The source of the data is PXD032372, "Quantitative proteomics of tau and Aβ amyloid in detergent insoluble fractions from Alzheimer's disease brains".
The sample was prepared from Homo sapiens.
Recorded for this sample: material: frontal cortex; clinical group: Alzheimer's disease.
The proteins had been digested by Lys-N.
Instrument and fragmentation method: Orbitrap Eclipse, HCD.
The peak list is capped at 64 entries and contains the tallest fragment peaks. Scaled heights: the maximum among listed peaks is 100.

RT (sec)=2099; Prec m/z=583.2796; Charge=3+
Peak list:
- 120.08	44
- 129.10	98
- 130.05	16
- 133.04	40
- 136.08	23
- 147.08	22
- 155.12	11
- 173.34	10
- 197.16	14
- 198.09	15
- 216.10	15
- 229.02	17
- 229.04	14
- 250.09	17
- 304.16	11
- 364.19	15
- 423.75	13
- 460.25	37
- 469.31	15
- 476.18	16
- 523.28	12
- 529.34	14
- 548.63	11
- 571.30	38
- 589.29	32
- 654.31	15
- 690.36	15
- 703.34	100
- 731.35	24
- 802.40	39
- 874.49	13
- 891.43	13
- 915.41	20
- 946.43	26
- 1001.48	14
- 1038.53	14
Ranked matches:
1. KAEELC(cam)SQVNEGVRE (prob. 99%)
Calculated monoisotopic mass: 1746.8207 Da; Precursor error: -2.1 ppm; Share of listed intensity explained: 42%; Bonds covered: 7 of 14; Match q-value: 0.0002; Protein's organism: Homo sapiens; Order taken from the database: K1-L5, S7-Q8, G12-V13, R14-E15
Explained peaks: 304.16 = y2+ | 460.25 = y4+ | 589.29 = y5+ | 703.34 = y6+ | 802.40 = y7+ | 571.30 = b5+ | 731.35 = b6+ | 946.43 = b8+ | 130.05 = y1-H2O+ | 133.04 = immonium C(cam)